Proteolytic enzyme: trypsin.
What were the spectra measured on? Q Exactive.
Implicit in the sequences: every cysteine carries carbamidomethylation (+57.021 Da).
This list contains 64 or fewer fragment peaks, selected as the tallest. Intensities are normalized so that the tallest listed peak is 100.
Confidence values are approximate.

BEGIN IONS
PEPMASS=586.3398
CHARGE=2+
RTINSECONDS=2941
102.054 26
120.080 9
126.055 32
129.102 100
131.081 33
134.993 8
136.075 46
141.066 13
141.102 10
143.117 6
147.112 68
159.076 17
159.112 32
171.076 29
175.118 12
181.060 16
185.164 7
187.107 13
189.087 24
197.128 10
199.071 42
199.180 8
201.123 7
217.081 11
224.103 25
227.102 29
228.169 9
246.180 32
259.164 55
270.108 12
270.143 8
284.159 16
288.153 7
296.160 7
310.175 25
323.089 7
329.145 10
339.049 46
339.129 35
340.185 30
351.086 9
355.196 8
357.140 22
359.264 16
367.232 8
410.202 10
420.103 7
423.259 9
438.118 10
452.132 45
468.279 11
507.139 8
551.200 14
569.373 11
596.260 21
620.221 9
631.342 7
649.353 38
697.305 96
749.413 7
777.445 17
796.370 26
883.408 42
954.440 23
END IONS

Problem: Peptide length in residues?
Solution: The peptide is 10 residues long.

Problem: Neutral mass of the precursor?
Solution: The m/z less the proton mass (1.00728), all multiplied by 2, is 1170.665 Da.

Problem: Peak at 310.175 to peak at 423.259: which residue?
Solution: With a residue mass of 113.084, leucine or isoleucine (L/I) matches the gap of 113.084.

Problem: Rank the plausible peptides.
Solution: (pyro)-QLAVKPEIYK
Conf.: near certain

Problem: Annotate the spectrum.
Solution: 102.054 [E immonium], 129.102 [y1-H2O], 136.075 [Y immonium], 147.112 [y1], 197.128 [a2], 296.160 [b3], 310.175 [y2], 423.259 [y3], 631.342 [y5-H2O], 649.353 [y5], 749.413 [b7], 777.445 [y6]

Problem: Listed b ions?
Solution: b3 and b7.

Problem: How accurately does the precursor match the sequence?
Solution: Since the calculated m/z is 586.3397, the error works out to +0.2 ppm.

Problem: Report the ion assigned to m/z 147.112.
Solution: That's y1 at m/z 147.112, in other words the last residue (K), charge 1+.